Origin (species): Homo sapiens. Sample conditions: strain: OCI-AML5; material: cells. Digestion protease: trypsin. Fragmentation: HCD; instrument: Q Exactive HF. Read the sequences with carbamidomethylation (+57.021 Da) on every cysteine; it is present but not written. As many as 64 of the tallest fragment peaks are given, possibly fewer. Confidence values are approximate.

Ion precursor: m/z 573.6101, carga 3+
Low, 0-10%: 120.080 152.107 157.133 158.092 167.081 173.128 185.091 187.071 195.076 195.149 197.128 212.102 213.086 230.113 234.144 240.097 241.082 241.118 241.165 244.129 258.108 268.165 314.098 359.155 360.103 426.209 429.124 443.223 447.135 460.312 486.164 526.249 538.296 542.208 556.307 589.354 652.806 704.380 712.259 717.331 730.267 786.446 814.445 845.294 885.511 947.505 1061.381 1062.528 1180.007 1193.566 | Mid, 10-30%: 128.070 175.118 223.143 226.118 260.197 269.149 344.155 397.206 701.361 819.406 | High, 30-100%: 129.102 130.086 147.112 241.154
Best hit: [Delta:H(2)C(2)]-ELQEMDKDDESLIK
Certainty: very likely
Could also be: none
Modified residues: an acetaldehyde adduct on the N-terminus
Mass error: +0.3 ppm
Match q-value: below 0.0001
Taxon: Homo sapiens
Order taken from the database: E1-L2, S11-L12
Fragment matches: {"a(2)": 241.154, "y(1)-H2O": 129.102, "y(1)": 147.112, "y(1)-NH3": 130.086, "b(2)": 269.149, "y(2)": 260.197, "a(1)": 128.070, "y(7)": 819.406, "b(3)": 397.206, "int QE": 258.108, "int QE-CO": 230.113, "int DK": 244.129, "y(5)": 589.354, "y(12)-NH3++": 717.331, "y(4)": 460.312, "b(4)": 526.249, "int QE-H2O": 240.097, "y(9)": 1062.528, "int DDES": 447.135, "y(6)": 704.380, "int DKD": 359.155, "int DDE": 360.103, "y(11)-H2O++": 652.806, "y(10)": 1193.566, "y(8)": 947.505}